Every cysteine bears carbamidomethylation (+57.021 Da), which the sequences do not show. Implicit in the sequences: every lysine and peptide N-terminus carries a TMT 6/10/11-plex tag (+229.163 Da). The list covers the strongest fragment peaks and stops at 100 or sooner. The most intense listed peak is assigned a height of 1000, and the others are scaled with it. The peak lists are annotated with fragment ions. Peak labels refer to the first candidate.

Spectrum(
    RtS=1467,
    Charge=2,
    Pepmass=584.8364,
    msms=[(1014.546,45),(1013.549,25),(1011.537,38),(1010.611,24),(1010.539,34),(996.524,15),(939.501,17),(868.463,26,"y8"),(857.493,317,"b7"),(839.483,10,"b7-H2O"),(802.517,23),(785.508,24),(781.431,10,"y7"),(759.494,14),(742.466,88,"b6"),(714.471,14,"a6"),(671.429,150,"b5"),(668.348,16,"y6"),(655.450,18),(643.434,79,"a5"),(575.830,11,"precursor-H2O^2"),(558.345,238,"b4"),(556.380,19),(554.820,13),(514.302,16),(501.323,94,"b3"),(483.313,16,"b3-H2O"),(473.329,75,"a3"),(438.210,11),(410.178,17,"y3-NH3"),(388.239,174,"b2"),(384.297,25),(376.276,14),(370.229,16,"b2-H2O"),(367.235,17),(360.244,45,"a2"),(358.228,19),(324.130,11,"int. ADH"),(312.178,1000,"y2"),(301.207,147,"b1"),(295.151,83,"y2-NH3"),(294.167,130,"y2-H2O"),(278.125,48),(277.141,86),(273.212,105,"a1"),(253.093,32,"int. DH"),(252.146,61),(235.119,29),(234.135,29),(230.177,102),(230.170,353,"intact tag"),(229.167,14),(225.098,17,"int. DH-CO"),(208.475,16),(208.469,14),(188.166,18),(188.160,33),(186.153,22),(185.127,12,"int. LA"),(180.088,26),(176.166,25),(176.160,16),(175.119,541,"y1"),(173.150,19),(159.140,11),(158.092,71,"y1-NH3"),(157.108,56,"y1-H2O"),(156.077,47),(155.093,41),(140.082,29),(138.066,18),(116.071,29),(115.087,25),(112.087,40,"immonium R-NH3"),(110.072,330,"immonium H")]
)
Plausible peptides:
1) ASLGLADHR 99%
Modified residues: only the fixed ones
Monoisotopic mass: 1167.6563 Da
Precursor mass error: +1.7 ppm
Intensity explained: 79%
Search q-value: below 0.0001
Protein match: Nck-associated protein 1 (NCKAP1, Q9Y2A7)
Species: Homo sapiens
Neutral mass: 1167.658 Da
Order not fixed by the main ion series: none

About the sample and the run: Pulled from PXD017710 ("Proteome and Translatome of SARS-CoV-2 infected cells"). The sample material stems from Homo sapiens. Conditions of this sample: run type: fraction series; material: cells; fraction: 7. The peptides result from digestion with trypsin. Fragmentation by HCD; spectra measured on Q Exactive HF.